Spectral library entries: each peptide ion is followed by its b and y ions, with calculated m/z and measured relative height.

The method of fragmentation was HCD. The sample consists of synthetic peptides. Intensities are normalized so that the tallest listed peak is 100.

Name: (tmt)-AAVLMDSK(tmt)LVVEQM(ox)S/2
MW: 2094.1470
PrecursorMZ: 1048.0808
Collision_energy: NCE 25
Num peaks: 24
253.085 12 y2
301.207 12 b1
372.244 12 b2
381.144 25 y3
471.313 38 b3
510.186 19 y4
584.397 31 b4
609.255 25 y5
637.881 12 b8^2
694.423 19 b9^2
708.323 6 y6
715.437 12 b5
743.957 62 b10^2
793.491 100 b11^2
821.407 12 y7
830.464 69 b6
858.013 75 b12^2
922.042 100 b13^2
995.560 100 b14^2
1265.697 31 y9
1274.754 6 b8
1387.838 6 b9
1486.907 12 b10
1585.975 6 b11

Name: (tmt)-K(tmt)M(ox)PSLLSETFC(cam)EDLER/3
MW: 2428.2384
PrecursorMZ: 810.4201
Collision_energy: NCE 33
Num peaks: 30
175.119 82 y1
294.218 21 b1^2
304.162 8 y2
367.735 28 b2^2
411.177 3 y6^2
417.246 100 y3
459.778 37 b4^2
484.711 3 y7^2
516.320 63 b5^2
532.273 29 y4
572.862 48 b6^2
587.428 21 b1
616.378 23 b7^2
661.315 11 y5
680.899 36 b8^2
731.423 28 b9^2
734.464 6 b2
804.957 11 b10^2
821.346 42 y6
884.973 3 b11^2
949.494 3 b12^2
968.414 32 y7
1007.007 22 b13^2
1069.462 40 y8
1128.071 7 b15^2
1198.505 18 y9
1285.536 56 y10
1398.621 15 y11
1511.705 6 y12
1695.789 5 y14

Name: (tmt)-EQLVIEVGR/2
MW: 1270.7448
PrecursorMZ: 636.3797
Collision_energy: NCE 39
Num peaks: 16
175.119 61 y1
232.140 15 y2
331.209 100 y3
359.213 46 b1
460.251 12 y4
487.271 54 b2
573.336 16 y5
600.355 75 b3
672.404 16 y6
699.424 79 b4
785.488 13 y7
812.508 30 b5
913.547 23 y8
941.551 29 b6
1040.619 3 b7
1097.640 7 b8

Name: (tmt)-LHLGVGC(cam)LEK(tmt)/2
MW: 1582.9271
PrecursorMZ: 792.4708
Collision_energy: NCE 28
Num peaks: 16
343.254 89 b1
376.276 54 y1
480.313 79 b2
505.318 18 y2
593.397 76 b3
618.402 11 y3
621.347 66 y9^2
650.419 20 b4
749.487 45 b5
778.433 14 y4
835.455 78 y5
934.523 18 y6
991.544 100 y7
1104.628 46 y8
1208.666 20 b9
1241.687 49 y9

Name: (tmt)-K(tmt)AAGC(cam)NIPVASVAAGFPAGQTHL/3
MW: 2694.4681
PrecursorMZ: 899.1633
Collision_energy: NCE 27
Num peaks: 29
269.161 8 y2
370.208 5 y3
473.781 3 b5^2
530.802 49 b6^2
555.289 5 y5
587.344 100 b7^2
626.326 1 y6
635.871 5 b8^2
685.405 26 b9^2
720.924 24 b10^2
723.378 30 y7
761.904 5 y16^2
764.440 18 b11^2
813.974 8 b12^2
849.492 18 b13^2
870.447 4 y8
885.011 10 b14^2
913.522 9 b15^2
927.468 15 y9
987.056 5 b16^2
998.505 10 y10
1060.597 6 b6
1069.542 15 y11
1168.611 3 y12
1173.681 16 b7
1255.643 6 y13
1326.680 5 y14
1425.749 1 y15
1522.801 8 y16

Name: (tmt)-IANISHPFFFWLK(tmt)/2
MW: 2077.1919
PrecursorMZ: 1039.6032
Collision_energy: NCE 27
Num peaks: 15
343.254 27 b1
376.276 51 y1
414.291 23 b2
489.360 20 y2
528.334 28 b3
641.418 54 b4
675.439 18 y3
728.450 40 b5
822.508 18 y4
832.961 12 y11^2
851.969 15 b12^2
865.509 100 b6
962.562 15 b7
1213.697 84 y7
1437.788 13 y9

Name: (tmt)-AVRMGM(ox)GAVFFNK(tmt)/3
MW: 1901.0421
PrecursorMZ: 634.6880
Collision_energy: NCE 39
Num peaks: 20
278.692 18 b3^2
301.207 38 b1
372.723 4 b5^2
376.276 100 y1
400.276 21 b2
474.751 3 b7^2
477.784 4 y6^2
490.319 90 y2
510.270 9 b8^2
556.377 9 b3
559.804 6 b9^2
633.338 3 b10^2
637.387 87 y3
687.417 4 b4
744.439 7 b5
784.456 69 y4
883.524 23 y5
954.561 9 y6
1011.582 19 y7
1526.781 17 b12

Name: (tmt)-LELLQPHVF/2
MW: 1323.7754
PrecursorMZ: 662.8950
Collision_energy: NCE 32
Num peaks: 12
265.155 2 y2
343.254 2 b1
402.214 4 y3
472.297 5 b2
499.266 15 y4
530.821 71 b7^2
580.355 20 b8^2
585.381 20 b3
698.465 30 b4
826.524 100 b5
923.576 1 b6
1060.635 2 b7

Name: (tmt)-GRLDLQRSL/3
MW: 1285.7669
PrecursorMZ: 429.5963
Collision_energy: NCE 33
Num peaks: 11
132.102 8 y1
219.134 6 y2
222.150 12 b2^2
278.692 2 b3^2
336.206 100 b4^2
375.235 6 y3
392.748 8 b5^2
456.777 16 b6^2
503.294 34 y4
616.378 38 y5
731.405 8 y6

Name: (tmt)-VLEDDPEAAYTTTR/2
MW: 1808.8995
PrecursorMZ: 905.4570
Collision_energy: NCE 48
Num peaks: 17
175.119 57 y1
276.167 18 y2
329.239 100 b1
377.214 11 y3
442.323 32 b2
478.262 8 y4
505.251 4 y9^2
571.365 16 b3
641.325 4 y5
686.392 24 b4
712.362 3 y6
783.400 16 y7
801.419 76 b5
898.472 2 b6
1009.495 24 y9
1027.515 6 b7
1098.552 2 b8

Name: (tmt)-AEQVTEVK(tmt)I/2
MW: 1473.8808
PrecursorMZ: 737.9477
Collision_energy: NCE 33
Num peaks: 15
301.207 37 b1
430.250 54 b2
489.360 43 y2
558.308 43 b3
588.428 36 y3
657.377 45 b4
672.400 100 b8^2
717.471 18 y4
758.425 16 b5
818.518 47 y5
887.467 32 b6
917.587 21 y6
986.536 26 b7
1045.646 19 y7
1174.688 17 y8

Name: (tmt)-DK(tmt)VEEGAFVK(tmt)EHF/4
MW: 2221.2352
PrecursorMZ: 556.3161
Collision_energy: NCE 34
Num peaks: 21
166.086 4 y1
303.145 21 y2
345.197 6 b1
351.731 3 b2^2
395.226 2 y4^2
401.265 5 b3^2
432.188 4 y3
444.761 3 y5^2
465.787 10 b4^2
518.295 3 y6^2
530.308 11 b5^2
558.819 29 b6^2
582.324 2 y8^2
594.337 55 b7^2
597.692 66 b10^3
640.706 100 b11^3
667.871 28 b8^2
686.393 3 b12^3
717.406 6 b9^2
789.446 6 y4
888.514 2 y5

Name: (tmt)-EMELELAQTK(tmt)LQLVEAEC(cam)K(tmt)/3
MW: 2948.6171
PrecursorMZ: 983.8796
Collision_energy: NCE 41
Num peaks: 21
359.213 67 b1
376.276 54 y1
490.253 25 b2
536.306 44 y2
619.296 100 b3
665.349 26 y3
732.380 42 b4
736.386 43 y4
816.458 27 b10^2
838.495 11 y10^2
861.423 90 b5
865.429 28 y5
873.000 14 b11^2
937.029 21 b12^2
964.497 22 y6
974.507 53 b6
1045.544 29 b7
1077.581 25 y7
1107.626 9 b15^2
1173.602 16 b8
1205.640 13 y8

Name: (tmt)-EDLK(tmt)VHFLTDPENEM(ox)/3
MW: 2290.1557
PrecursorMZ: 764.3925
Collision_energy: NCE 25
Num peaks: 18
166.053 20 y1
295.096 8 y2
409.139 8 y3
472.794 2 b4^2
474.240 4 b2
522.329 4 b5^2
590.858 11 b6^2
635.234 26 y5
664.392 14 b7^2
720.934 15 b8^2
750.261 2 y6
771.458 11 b9^2
828.972 100 b10^2
851.309 1 y7
877.498 2 b11^2
942.019 20 b12^2
999.041 15 b13^2
1063.562 13 b14^2